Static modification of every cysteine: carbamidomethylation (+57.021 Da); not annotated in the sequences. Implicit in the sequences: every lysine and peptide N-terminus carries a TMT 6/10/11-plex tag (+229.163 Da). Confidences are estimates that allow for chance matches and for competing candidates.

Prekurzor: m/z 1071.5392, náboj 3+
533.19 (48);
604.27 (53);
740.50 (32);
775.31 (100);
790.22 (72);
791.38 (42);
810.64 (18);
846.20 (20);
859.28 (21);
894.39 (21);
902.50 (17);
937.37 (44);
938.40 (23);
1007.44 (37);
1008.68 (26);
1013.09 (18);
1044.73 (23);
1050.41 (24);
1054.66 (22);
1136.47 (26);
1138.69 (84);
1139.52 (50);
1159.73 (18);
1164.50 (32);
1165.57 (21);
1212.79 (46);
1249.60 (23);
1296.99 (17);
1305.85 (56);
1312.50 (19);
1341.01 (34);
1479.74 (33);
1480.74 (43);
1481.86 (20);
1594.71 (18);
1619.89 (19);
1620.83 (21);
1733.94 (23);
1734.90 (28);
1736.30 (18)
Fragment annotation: y5+ (604.27); y6+ (790.22); y7+ (937.37); y8+ (1050.41); y9+ (1164.50); y12+ (1479.74); y12++ (740.50); b6+ (894.39); b7+ (1007.44); b8+ (1136.47); b9+ (1249.60); b13+ (1619.89); b13++ (810.64); b14+ (1733.94); b19++ (1138.69); y4+ or b3+ (533.19); y23++ or b22++ (1341.01); y6+ M+1 (791.38); y7+ M+1 (938.40); y9+ M+1 (1165.57); b13+ M+1 (1620.83); b14+ M+1 (1734.90)
Best hit: TSDFTLLELNNAANPAFNLFWAGWDR
Match probability: 99%
Other candidates: none close
Formula: C146[13C]4H215N36[15N]O42 | Calculated mass: 3211.5930 Da | Error: +0.9 ppm | Explained intensity: 58% | Neutral mass: 3211.596 Da | Peptide ends: one end was not made by the enzyme | Stretches of unproven order: T1-L6, N10-A13, P15-F17, A22-R26

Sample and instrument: The biological source of the sample is Homo sapiens. Recorded for this sample: material: cells (streptavidin-enriched proximity-labeled proteins); genotype: doxycycline-inducible AT1R-APEX overexpression; extract: biotin-streptavidin enrichment; method: TMT multiplexed labeling, Orbitrap. Digest: trypsin. These are CID spectra. Fragment m/z values are accurate only to about 0.5.